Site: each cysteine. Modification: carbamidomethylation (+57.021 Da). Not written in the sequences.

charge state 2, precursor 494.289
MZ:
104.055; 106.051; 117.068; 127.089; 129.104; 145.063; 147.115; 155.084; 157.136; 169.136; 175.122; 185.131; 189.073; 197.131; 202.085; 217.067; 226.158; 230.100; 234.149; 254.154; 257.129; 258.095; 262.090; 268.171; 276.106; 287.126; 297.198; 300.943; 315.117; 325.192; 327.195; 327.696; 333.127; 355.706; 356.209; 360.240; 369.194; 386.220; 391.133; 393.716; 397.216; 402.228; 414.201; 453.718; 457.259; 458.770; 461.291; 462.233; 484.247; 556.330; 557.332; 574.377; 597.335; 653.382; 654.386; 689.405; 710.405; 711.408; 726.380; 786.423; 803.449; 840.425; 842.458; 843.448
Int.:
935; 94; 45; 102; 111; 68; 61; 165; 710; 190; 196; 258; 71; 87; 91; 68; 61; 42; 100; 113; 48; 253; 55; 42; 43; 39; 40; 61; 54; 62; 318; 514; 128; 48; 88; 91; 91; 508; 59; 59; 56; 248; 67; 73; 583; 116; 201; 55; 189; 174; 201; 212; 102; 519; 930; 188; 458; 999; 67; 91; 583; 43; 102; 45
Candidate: ALNDLTGKR 0.99
Explained intensity: 24%; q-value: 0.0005; Taxon: Brochothrix thermosphacta; Measured neutral mass: 986.563 Da
Ions assigned: 157.136: a2, 803.449: y7, 185.131: b2, 402.228: y7^2, 574.377: y5, 461.291: y4, 175.122: y1, 689.405: y6, 458.770: y8^2, 360.240: y3, 786.423: y7-NH3, 414.201: b4, 393.716: y7-NH3^2
Another precursor seems to contribute: M(ox)NELSYSK [z=2] - 147.115: y1, 234.149: y2, 262.090: b2, 391.133: b3, 397.216: y3, 484.247: y4, 597.335: y5, 726.380: y6, 840.425: y7

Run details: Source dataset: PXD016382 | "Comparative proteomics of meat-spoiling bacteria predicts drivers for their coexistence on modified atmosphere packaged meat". Sample conditions: material: bacterial cells; medium: meat simulation medium; time: exponential growth phase. The sample was digested using trypsin. The spectra come from Q Exactive HF-X, and fragmentation was by HCD.